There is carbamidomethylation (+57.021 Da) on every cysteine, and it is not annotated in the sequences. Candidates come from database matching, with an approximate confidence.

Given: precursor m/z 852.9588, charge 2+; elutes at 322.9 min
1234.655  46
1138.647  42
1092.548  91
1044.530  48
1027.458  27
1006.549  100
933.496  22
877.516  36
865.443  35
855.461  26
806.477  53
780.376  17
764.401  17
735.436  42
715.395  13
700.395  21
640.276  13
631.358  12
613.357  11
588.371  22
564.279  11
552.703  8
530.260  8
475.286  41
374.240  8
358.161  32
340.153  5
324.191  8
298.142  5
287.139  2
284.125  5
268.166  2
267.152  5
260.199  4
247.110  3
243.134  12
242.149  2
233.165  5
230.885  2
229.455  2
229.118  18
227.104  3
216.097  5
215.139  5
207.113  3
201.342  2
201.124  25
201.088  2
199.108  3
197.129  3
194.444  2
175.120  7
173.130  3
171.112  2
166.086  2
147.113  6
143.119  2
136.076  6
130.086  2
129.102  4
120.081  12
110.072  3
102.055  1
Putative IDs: {"EVLEDLEAAFLTNIK": "confident, 98%"}
PTMs: none; Molecular formula: C77H125N17O26; Calculated monoisotopic mass: 1703.8982 Da; Error: +2.9 ppm; Cleavages seen: 11 of 14; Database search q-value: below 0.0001; Protein match: Uncharacterized protein (BN1205_006240, A0A125YQW2); Species: Toxoplasma gondii
Fragment ions: a1 = 102.055, imm. F = 120.081, y1-H2O = 129.102, y1-NH3 = 130.086, y1 = 147.113, internal LT-H2O = 197.129, internal EA = 201.088, a2 = 201.124, internal LT = 215.139, internal TN = 216.097, b2 = 229.118, internal LE = 243.134, y2 = 260.199, b3-H2O = 324.191, internal LED-H2O = 340.153, internal LED = 358.161, y3 = 374.240, y4 = 475.286, y5 = 588.371, y6 = 735.436, y7 = 806.477, y8 = 877.516, y9 = 1006.549, y11 = 1234.655

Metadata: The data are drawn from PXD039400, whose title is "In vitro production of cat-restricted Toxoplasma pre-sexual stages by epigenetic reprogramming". The study covers Homo sapiens and Toxoplasma gondii RH. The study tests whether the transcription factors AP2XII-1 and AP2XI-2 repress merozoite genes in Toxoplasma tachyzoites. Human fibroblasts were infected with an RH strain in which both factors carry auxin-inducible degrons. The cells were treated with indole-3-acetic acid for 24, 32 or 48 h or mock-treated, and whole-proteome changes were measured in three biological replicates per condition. Sample details: strain: RH AP2XII-1 mAID / AP2XI-2 mAID; material: infected human foreskin fibroblast cells; genotype: AP2XII-1 and AP2XI-2 conditional double knockdown (auxin-inducible degron); treatment: indole-3-acetic acid (AP2 depletion); time: 48 h; medium: DMEM with 10% fetal bovine serum. Peptides were produced with trypsin as the protease. The experiment used Q Exactive HF as its mass spectrometer.